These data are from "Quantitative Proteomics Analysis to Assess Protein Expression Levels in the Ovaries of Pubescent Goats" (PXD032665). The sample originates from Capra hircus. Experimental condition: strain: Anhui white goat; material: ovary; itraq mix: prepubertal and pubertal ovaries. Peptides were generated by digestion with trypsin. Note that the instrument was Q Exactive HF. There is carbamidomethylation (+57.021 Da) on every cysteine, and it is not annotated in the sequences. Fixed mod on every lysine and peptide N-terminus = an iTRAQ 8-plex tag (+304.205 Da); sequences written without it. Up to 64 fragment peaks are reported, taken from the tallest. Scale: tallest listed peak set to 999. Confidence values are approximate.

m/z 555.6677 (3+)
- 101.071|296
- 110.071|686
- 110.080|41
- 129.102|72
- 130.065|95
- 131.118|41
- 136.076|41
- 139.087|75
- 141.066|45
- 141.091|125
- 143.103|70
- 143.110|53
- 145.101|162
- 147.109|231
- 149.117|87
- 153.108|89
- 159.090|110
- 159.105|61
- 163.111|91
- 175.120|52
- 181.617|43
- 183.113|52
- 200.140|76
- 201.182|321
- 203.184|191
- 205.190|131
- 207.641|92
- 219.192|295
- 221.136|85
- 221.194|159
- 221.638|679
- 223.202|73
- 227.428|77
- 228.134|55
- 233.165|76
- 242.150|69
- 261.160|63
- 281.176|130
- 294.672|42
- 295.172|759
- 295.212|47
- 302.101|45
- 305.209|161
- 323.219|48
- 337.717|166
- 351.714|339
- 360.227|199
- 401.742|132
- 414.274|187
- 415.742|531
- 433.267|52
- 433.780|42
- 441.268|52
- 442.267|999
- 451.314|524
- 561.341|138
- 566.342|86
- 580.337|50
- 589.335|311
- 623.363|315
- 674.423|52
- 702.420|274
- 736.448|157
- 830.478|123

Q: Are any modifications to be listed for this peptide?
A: The answer is no.

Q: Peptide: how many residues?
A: The peptide is 9 residues long.

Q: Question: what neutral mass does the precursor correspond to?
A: Mass (neutral) 1663.981 Da, computed as (m/z − 1.00728) × 3.

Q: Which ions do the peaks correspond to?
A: 451.314 -> y1, 566.342 -> y2, 623.363 -> y3, 736.448 -> y4, 442.267 -> b1, 221.638 -> b1(2+), 589.335 -> b2, 295.172 -> b2(2+), 702.420 -> b3, 351.714 -> b3(2+), 830.478 -> b4, 415.742 -> b4(2+), 414.274 -> a1, 561.341 -> a2, 674.423 -> a3, 200.140 -> internal QV-28, 228.134 -> internal QV, 233.165 -> internal FL-28, 242.150 -> internal LQ, 261.160 -> internal FL, 101.071 -> immonium Q, 110.071 -> immonium H, 305.209 -> cleaved tag

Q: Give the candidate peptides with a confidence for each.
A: HFLQVLGDK
Reliability: 0.99

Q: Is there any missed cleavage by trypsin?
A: None.

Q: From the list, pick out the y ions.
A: y1, y2, y3 and y4.